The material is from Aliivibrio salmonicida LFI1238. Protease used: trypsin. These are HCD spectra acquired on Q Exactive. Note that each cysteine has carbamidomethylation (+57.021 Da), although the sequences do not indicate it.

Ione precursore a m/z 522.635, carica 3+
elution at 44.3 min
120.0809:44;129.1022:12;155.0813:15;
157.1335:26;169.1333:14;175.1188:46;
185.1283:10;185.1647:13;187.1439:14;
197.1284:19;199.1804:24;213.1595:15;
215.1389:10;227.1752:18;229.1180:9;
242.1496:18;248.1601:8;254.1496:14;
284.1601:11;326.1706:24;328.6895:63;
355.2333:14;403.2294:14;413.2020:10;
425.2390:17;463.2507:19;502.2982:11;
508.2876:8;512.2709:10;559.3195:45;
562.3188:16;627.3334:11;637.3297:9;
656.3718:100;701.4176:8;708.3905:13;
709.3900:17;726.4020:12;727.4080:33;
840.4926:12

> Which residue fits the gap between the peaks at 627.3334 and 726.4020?
The two peaks differ by 99.0686; this matches valine (V), residue mass 99.0684.

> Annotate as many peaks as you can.
175.1188	y1
403.2294	y3
502.2982	y4
559.3195	y5
656.3718	y6
328.6895	y6(2+)
727.4080	y7
840.4926	y8
215.1389	b2
627.3334	b6
726.4020	b7
197.1284	b2-H2O
284.1601	b3-H2O
708.3905	b7-H2O
187.1439	a2
155.0813	internal PG
157.1335	internal IA-CO
185.1283	internal IA
185.1647	internal VI-CO
213.1595	internal VI
229.1180	internal VE
254.1496	internal PGV
326.1706	internal PVE
413.2020	internal SPVE
425.2390	internal PVEV

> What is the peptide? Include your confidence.
  LTSPVEVIAPGVIDR	99%

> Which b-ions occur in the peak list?
b2, b6 and b7.

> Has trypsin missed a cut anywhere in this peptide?
Count: 0.

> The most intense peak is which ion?
The ion y6 gives the peak at m/z 656.3718; it corresponds to the last 6 residues (PGVIDR), charge 1+.